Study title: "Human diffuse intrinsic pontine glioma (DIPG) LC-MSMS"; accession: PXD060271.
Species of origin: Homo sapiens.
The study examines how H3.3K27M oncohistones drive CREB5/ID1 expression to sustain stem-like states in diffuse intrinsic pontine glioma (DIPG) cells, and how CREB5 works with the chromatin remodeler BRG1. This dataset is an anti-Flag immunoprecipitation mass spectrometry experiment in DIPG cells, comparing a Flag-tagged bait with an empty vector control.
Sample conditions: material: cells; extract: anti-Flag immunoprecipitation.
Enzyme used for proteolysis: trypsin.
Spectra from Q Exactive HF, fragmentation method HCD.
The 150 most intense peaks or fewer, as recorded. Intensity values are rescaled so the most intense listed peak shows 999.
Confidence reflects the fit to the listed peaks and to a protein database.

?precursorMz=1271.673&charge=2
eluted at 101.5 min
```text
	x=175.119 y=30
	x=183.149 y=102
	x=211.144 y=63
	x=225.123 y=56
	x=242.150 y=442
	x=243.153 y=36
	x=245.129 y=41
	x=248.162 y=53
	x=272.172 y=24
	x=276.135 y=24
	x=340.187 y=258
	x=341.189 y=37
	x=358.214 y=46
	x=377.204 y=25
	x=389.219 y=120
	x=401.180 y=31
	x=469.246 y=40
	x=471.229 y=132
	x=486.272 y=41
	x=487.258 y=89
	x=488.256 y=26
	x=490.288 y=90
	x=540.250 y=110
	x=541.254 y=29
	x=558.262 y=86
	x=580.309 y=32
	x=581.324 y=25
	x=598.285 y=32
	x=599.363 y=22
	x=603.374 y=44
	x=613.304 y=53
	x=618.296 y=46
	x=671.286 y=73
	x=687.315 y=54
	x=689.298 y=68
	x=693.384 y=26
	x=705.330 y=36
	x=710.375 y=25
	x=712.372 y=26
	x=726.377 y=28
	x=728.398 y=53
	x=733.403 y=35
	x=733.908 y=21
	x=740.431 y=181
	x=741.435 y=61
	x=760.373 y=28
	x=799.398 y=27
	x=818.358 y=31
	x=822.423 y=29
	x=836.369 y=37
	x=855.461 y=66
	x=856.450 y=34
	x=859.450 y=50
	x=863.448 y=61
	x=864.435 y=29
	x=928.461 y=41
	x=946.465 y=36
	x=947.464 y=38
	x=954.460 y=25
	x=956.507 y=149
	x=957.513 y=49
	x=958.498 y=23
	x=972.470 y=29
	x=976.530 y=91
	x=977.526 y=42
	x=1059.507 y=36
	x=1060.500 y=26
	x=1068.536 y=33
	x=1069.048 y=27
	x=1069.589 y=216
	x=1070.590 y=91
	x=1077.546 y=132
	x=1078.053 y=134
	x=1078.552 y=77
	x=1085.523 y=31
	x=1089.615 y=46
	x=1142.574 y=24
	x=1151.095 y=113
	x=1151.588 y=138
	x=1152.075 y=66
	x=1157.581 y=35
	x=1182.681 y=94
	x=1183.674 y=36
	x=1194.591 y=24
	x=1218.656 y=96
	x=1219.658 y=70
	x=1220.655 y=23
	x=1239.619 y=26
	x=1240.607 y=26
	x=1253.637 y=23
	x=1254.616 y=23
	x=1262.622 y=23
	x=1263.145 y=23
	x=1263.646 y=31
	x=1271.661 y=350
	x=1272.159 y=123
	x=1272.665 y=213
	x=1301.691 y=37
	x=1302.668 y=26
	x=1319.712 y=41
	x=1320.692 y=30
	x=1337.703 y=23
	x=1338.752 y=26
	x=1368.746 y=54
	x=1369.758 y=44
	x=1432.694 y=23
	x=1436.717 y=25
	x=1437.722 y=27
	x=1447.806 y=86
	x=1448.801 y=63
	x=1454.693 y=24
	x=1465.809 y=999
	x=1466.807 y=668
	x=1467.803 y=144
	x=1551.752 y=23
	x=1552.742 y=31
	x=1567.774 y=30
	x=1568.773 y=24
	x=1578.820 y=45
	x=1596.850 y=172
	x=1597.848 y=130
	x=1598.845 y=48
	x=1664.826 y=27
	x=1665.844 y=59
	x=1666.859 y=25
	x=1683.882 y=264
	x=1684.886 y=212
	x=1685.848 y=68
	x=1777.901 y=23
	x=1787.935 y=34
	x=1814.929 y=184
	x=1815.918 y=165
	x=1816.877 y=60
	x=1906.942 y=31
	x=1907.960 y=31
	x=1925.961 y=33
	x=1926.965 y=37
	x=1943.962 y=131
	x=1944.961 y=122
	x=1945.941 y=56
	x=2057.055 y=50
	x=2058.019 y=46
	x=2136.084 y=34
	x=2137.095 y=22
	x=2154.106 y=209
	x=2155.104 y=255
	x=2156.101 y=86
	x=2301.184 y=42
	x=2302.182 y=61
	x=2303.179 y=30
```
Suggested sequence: IQFPIEMSMPWILTDHILETK
ID confidence: highly likely, 90%
Modified residues: none | Formula: C118H184N26O32S2 | Intensity explained: 77% | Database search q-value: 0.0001 | Order not shown by the fragments: I1-Q2, T20-K21
Fragment ions: [(1465.81, "y12"), (1466.81, "y12+i"), (242.15, "b2"), (1271.66, "precursor^2"), (1683.88, "y14"), (340.19, "internal PIE"), (2155.10, "y18+i"), (1069.59, "y9"), (1272.67, "precursor^2+2i"), (1684.89, "y14+i"), (2154.11, "y18"), (1814.93, "y15"), (740.43, "y6"), (1596.85, "y13"), (1815.92, "y15+i"), (956.51, "y8"), (1467.80, "y12+2i"), (1151.59, "y19^2+i"), (1078.05, "y18^2+i"), (1077.55, "y18^2"), (471.23, "internal PIEM"), (1943.96, "y16"), (1597.85, "y13+i"), (1272.16, "precursor^2+i"), (1944.96, "y16+i"), (389.22, "b3"), (1151.10, "y19^2"), (183.15, "internal PI-CO"), (1182.68, "y10"), (1070.59, "y9+i"), (490.29, "y4"), (487.26, "internal FPIE"), (2156.10, "y18+2i"), (558.26, "internal PIEMS"), (1447.81, "y12-H2O"), (1078.55, "y18^2+2i"), (689.30, "internal PIEMSM"), (855.46, "y7"), (211.14, "internal PI"), (1448.80, "y12-H2O+i"), (741.44, "y6+i"), (2302.18, "y19+i"), (225.12, "b2-NH3"), (1368.75, "y11"), (728.40, "b6"), (248.16, "y2"), (2057.06, "y17"), (859.45, "b7"), (957.51, "y8+i"), (1598.85, "y13+2i"), (358.21, "internal FPI"), (1578.82, "y13-H2O"), (603.37, "y5"), (1369.76, "y11+i"), (2301.18, "y19"), (928.46, "b8-H2O"), (245.13, "internal FP"), (486.27, "b4"), (469.25, "b4-NH3"), (947.46, "b8+i"), (341.19, "internal PIE+i"), (1926.97, "y16-H2O+i"), (946.47, "b8"), (1059.51, "b9-H2O"), (243.15, "b2+i"), (733.40, "y12^2"), (2136.08, "y18-H2O"), (1068.54, "y18-H2O^2"), (1925.96, "y16-H2O"), (1263.65, "precursor-NH3^2+i"), (2303.18, "y19+2i"), (377.20, "y3"), (1142.57, "y19-NH3^2"), (276.14, "internal QF"), (1263.15, "precursor-NH3^2"), (2137.10, "y18-H2O+i"), (599.36, "b5"), (733.91, "y12^2+i")]